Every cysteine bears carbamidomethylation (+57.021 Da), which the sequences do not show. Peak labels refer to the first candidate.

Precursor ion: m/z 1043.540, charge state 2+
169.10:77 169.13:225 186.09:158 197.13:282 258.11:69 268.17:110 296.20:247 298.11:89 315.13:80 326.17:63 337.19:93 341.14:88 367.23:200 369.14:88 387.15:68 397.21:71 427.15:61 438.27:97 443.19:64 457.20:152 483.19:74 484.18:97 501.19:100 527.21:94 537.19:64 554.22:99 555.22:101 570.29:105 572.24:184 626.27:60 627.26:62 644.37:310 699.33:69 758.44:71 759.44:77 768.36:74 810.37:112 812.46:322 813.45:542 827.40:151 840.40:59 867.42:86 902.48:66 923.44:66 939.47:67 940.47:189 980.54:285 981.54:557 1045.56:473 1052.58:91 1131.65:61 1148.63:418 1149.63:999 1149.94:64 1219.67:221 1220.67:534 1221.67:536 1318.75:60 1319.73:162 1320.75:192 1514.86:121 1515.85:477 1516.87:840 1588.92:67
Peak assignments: y12 = 1148.63, y8 = 812.46, y6 = 644.37, y10 = 980.54, internal PVV = 296.20, y13 = 1219.67, internal APVV = 367.23, b6 = 572.24, b2 = 186.09, y16 = 1514.86, internal APV = 268.17, b5 = 501.19, b6-H2O = 554.22, internal APAP = 337.19, b3-NH3 = 298.11, b9 = 867.42, b3 = 315.13, b5-H2O = 483.19, b8 = 768.36, internal APEV = 397.21, internal DAA = 258.11, internal EDAA = 387.15, internal PEV = 326.17, y14 = 1318.75
Candidate: GQEDAAPVVAPAPAPAPEVATK
Chance of being right: 90%
Modified residues: none | Molecular formula: C92H148N24O31 | Calculated monoisotopic mass: 2085.0742 Da | Share of listed intensity explained: 30% | Bonds covered: 10 of 21 | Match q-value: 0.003 | Measured neutral mass: 2085.065 Da | Specificity: one end was not made by the enzyme | Residues the ladder does not order: G1-Q2, D4-A5, P7-V8, P11-A12, P13-A14, P15-A16, P17-K22

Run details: Enzyme used for proteolysis: trypsin. Spectra were recorded on Orbitrap Exploris 240 using HCD fragmentation.